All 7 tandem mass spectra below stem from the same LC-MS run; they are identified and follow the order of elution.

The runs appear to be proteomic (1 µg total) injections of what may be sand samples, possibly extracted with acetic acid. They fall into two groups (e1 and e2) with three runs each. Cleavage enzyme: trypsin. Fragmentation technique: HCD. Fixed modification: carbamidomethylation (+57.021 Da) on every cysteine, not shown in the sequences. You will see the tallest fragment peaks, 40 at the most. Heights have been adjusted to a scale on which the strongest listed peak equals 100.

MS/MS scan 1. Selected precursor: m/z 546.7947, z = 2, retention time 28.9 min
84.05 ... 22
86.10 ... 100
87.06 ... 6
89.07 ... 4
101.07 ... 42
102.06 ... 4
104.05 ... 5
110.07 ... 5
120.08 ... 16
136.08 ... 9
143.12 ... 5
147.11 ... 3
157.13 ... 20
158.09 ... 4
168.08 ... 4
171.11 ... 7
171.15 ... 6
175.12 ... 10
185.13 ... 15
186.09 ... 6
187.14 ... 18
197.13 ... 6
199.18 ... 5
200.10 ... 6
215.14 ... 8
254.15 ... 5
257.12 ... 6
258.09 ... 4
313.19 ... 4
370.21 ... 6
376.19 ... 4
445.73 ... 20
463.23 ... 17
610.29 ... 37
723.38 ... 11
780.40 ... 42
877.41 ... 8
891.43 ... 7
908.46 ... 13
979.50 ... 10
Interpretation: IAQGIFSNSR
Match probability: 0.99
Assigned peaks: 86.10 imm. L/I, 101.07 imm. Q, 780.40 y7, 610.29 y5, 84.05 imm. Q-NH3, 157.13 a2, 445.73 y8-H2O²⁺, 463.23 y4, 120.08 imm. F, 185.13 b2, 908.46 y8, 723.38 y6, 175.12 y1, 979.50 y9, 891.43 y8-NH3, 171.11 int GI, 257.12 int AQG, 186.09 int QG, 87.06 imm. N, 200.10 int AQ, 370.21 b4, 143.12 int GI-CO, 158.09 y1-NH3, 313.19 b3, 376.19 y3

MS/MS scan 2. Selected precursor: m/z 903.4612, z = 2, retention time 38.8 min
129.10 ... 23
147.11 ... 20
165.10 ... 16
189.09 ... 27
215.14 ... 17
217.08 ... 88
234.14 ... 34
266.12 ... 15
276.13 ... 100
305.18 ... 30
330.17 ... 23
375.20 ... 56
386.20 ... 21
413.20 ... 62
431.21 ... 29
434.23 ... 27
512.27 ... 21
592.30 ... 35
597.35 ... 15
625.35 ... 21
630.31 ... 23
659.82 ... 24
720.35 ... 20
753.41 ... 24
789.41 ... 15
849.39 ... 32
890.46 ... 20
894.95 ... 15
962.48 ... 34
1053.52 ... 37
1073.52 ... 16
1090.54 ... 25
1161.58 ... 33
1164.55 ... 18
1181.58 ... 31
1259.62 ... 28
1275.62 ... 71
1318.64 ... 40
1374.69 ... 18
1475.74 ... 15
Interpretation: FQVLHQYTGNALEASK
Match probability: 0.99
Assigned peaks: 276.13 b2, 375.20 b3, 1318.64 y12, 1053.52 y10, 234.14 y2, 1181.58 y11, 305.18 y3, 1259.62 b11, 434.23 y4, 659.82 y12²⁺, 753.41 b6, 630.31 b11²⁺, 129.10 y1-H2O, 625.35 b5, 386.20 y8-H2O²⁺, 890.46 y9, 147.11 y1, 1164.55 y11-NH3, 266.12 int HQ, 894.95 parent-NH3²⁺, 789.41 y8, 597.35 a5
Apparently also in the isolation window: SEITVNAQLEQSTEQK (2+, m/z 902.95): 217.08 b2, 330.17 b3, 431.21 b4, 592.30 y5, 720.35 y6, 849.39 y7, 962.48 y8, 1090.54 y9, 1161.58 y10, 1275.62 y11, 1374.69 y12, 1475.74 y13

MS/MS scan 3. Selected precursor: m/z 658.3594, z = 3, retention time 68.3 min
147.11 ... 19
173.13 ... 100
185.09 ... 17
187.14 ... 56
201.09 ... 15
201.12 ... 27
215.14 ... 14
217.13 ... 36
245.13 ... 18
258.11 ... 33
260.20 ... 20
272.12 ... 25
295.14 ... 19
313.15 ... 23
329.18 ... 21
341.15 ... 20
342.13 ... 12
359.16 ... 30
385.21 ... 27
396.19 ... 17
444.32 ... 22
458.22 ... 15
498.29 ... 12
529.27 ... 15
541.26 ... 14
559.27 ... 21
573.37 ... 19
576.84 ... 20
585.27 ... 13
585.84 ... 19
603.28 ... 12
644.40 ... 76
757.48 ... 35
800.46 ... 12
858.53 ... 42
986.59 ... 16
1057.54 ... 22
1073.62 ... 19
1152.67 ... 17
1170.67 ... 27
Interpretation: SIQETPFPSQTIAEALIK
Match probability: 0.99
Assigned peaks: 173.13 a2, 644.40 y6, 187.14 y3²⁺, 858.53 y8, 217.13 int PF-CO, 757.48 y7, 258.11 int QE, 359.16 int QET, 1170.67 y11, 201.12 b2, 385.21 int IAEA, 272.12 int AEA, 313.15 int PSQ, 444.32 y4, 559.27 b5, 329.18 b3, 341.15 int QET-H2O, 576.84 y11-H2O²⁺, 260.20 y2, 295.14 int PSQ-H2O, 1073.62 y10, 585.84 y11²⁺, 147.11 y1, 573.37 y5, 245.13 int PF, 185.09 int PS, 1152.67 y11-H2O, 986.59 y9, 201.09 int AE, 458.22 b4, 541.26 b5-H2O, 215.14 int TI

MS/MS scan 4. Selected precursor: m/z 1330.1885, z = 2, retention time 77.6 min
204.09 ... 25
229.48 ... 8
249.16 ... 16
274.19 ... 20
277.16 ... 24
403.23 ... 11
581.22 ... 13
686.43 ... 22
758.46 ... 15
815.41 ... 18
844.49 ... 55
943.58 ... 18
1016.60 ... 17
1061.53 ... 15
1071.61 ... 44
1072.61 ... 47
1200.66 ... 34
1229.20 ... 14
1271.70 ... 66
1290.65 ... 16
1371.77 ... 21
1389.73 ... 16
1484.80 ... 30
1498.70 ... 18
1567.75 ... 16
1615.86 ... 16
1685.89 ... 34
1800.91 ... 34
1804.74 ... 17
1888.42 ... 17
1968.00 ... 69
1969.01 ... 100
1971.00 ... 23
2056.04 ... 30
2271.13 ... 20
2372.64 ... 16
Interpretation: IYLGGTSPADAENVAEGAVSAGLLEVR
Match probability: 0.90
Assigned peaks: 1969.01 y20 isotope, 1968.00 y20, 1271.70 y13, 844.49 y8, 1072.61 y11 isotope, 1071.61 y11, 1200.66 y12, 1484.80 y15, 277.16 b2, 686.43 y6, 274.19 y2, 249.16 a2, 403.23 y3

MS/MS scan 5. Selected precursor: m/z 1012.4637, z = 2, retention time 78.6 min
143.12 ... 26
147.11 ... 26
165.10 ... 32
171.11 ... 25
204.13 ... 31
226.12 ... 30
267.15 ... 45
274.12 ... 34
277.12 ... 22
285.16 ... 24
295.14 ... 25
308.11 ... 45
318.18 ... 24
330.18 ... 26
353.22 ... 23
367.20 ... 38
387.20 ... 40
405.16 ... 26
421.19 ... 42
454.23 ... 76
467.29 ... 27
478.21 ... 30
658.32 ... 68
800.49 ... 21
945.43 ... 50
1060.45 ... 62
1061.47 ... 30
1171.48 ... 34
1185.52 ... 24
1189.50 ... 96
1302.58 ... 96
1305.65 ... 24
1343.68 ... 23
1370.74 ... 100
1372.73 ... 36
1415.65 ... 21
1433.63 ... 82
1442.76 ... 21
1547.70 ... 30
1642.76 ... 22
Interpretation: GIFCLMIEDGTEGFSYGK
Match probability: 0.99
Assigned peaks: 1189.50 y11, 1302.58 y12, 1433.63 y13, 454.23 y4, 658.32 y6, 1060.45 y10, 945.43 y9, 308.11 int FC, 421.19 int IFC, 367.20 y3, 274.12 int CL, 204.13 y2, 478.21 b4, 405.16 int CLM, 143.12 a2, 147.11 y1, 171.11 b2, 318.18 b3

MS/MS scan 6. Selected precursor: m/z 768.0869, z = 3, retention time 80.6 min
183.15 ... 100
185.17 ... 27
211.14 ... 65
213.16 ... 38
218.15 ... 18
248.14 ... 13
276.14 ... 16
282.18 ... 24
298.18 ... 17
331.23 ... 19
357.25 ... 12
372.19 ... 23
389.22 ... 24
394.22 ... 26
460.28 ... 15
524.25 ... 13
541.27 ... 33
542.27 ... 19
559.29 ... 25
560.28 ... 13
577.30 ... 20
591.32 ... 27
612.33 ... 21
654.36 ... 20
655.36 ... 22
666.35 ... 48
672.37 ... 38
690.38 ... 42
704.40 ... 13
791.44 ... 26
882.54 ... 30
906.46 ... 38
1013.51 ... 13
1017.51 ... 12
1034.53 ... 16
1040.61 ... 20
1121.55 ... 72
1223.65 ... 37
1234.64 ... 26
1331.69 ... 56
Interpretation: QFISTLPIAPLSQDSIMELAK
Match probability: 0.99
Assigned peaks: 183.15 int LP-CO, 1121.55 y10, 211.14 int LP, 1331.69 y12, 666.35 y12²⁺, 690.38 b6, 906.46 y8, 672.37 b6-H2O, 591.32 y5, 791.44 y7, 1234.64 y11, 559.29 b5-H2O, 282.18 int PIA, 389.22 b3, 372.19 b3-NH3, 577.30 b5, 331.23 y3, 218.15 y2, 298.18 int PLS, 276.14 b2, 1034.53 y9, 460.28 y4, 248.14 a2, 704.40 y6, 1017.51 y9-NH3

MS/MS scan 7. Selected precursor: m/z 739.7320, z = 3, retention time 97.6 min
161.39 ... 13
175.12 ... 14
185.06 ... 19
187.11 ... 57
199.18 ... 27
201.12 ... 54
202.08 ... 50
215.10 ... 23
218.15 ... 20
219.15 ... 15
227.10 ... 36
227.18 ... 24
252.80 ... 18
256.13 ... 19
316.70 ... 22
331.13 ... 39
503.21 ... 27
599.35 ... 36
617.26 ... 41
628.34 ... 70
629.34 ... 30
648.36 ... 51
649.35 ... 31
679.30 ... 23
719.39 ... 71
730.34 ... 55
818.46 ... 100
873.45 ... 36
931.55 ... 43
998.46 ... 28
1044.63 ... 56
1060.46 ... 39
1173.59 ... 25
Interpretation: NSEPEFENIILLVASTELAK
Match probability: 0.90
Assigned peaks: 818.46 y8, 719.39 y7, 1044.63 y10, 730.34 int PEFENI, 201.12 y2-NH3, 648.36 y6, 202.08 b2, 931.55 y9, 617.26 int PEFEN, 1060.46 b9, 331.13 b3, 227.10 int EP, 503.21 int EPEF, 199.18 int II-CO, 227.18 int II, 218.15 y2, 185.06 b2-NH3